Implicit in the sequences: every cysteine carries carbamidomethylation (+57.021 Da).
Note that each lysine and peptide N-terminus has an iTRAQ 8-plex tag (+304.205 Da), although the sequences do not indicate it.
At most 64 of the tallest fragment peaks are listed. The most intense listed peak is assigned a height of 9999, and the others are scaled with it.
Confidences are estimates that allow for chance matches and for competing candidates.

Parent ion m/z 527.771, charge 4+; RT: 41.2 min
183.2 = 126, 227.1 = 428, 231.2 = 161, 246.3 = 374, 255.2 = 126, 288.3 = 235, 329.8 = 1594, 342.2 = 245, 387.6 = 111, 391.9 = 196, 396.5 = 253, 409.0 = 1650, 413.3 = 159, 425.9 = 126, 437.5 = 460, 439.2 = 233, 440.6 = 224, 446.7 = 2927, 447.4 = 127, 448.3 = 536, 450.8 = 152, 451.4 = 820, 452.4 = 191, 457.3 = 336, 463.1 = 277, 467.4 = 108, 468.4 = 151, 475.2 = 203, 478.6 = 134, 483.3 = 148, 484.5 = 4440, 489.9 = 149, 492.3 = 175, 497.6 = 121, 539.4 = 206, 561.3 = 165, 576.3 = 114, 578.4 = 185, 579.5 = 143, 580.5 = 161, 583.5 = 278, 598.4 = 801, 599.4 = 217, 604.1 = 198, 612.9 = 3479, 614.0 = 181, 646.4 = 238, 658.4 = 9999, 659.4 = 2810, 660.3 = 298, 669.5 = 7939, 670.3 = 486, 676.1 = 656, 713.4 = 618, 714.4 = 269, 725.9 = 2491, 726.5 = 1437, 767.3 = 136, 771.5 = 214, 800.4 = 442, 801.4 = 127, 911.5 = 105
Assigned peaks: 246.3 = y2, 329.8 = y6²⁺, 446.7 = b5²⁺, 448.3 = y4, 539.4 = b7²⁺, 612.9 = b8²⁺, 658.4 = y6, 659.4 = y6+i, 669.5 = b9²⁺, 725.9 = b10²⁺, 771.5 = y7
Candidates:
#1 RDDNSGQM(+15.99)LLPLSDAR	almost certain, 99%
Mods: oxidation on M8; Calculated monoisotopic mass: 2107.0635 Da; Explained intensity: 63%; Cleavages seen: 7 of 15; Observed mass: 2107.055 Da

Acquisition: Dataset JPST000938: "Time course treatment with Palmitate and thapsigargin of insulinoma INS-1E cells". Species of origin: Rattus rattus. Recorded for this sample: material: INS-1E insulinoma cells; strain: INS-1E. Proteins were cut into peptides with trypsin. Tandem mass spectra were obtained on LTQ Orbitrap Velos by means of CID fragmentation. Fragment masses are of low resolution, good to about 0.5 m/z.